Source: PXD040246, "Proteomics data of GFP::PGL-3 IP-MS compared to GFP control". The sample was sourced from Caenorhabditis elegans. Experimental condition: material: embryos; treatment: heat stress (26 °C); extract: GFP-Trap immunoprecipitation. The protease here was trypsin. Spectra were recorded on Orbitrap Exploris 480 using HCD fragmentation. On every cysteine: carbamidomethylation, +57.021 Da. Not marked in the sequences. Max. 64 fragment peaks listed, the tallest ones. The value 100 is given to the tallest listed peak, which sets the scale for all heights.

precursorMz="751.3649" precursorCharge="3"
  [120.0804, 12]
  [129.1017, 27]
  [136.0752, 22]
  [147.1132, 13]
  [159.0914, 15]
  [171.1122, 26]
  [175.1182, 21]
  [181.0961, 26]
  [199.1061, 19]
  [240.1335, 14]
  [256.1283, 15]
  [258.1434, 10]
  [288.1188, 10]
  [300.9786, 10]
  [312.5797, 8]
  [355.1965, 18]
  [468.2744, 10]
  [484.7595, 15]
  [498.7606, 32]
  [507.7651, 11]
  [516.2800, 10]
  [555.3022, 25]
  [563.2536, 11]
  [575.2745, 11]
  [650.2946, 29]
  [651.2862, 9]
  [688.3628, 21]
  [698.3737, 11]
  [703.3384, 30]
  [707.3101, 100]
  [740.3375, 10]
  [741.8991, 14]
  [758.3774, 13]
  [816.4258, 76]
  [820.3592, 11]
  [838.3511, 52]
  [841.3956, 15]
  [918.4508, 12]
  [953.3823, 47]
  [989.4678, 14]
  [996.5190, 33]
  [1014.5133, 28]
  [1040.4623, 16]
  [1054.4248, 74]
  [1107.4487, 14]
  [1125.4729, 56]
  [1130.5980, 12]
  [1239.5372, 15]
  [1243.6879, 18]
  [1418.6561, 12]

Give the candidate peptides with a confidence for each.
IPSAVGYQPTLATDMGSMQER (0.90)

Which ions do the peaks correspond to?
175.1182 [y1], 563.2536 [y4], 650.2946 [y5], 707.3101 [y6], 838.3511 [y7], 953.3823 [y8], 1054.4248 [y9], 1125.4729 [y10], 468.2744 [b5], 688.3628 [b7], 816.4258 [b8], 1014.5133 [b10], 820.3592 [y7-H2O], 1107.4487 [y10-H2O], 1418.6561 [y13-H2O], 996.5190 [b10-H2O], 171.1122 [int(AV)], 181.0961 [int(PT-H2O)], 199.1061 [int(PT)], 240.1335 [int(SAV-H2O)], 256.1283 [int(PSA)], 258.1434 [int(SAV)], 288.1188 [int(ATD)], 355.1965 [int(PSAV)], 136.0752 [immonium Y]

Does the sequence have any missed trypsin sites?
None.

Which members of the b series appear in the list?
b5, b7, b8 and b10.